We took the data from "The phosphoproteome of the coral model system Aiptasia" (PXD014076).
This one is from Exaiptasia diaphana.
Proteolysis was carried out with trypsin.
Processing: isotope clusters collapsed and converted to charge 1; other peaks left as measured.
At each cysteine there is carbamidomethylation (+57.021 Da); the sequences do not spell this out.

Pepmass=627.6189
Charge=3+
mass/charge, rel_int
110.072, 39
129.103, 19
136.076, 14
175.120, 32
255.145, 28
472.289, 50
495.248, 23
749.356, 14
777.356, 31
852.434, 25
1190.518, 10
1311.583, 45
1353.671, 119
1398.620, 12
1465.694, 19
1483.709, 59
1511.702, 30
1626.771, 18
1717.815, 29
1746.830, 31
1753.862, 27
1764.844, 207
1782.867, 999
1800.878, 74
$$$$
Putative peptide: GSREPSYHGS[+79.9663]RDSLPR - 75% / GSREPS[+79.9663]YHGSRDSLPR - 10%
These differ only in where the modification sits.
From protein: G-protein coupled receptors family 1 profile domain-containing protein (A0A913X7H3)
Species: Exaiptasia diaphana
Explained peaks, taking the likeliest candidate: imm(H) at 110.07; imm(Y) at 136.08; y1 at 175.12; y2-NH3 at 255.15; y4 at 472.29; a7 at 749.36; b7 at 777.36; b12-H3PO4 at 1311.58; y12-H3PO4 at 1353.67; b13-H3PO4 at 1398.62; b14-H3PO4 at 1511.70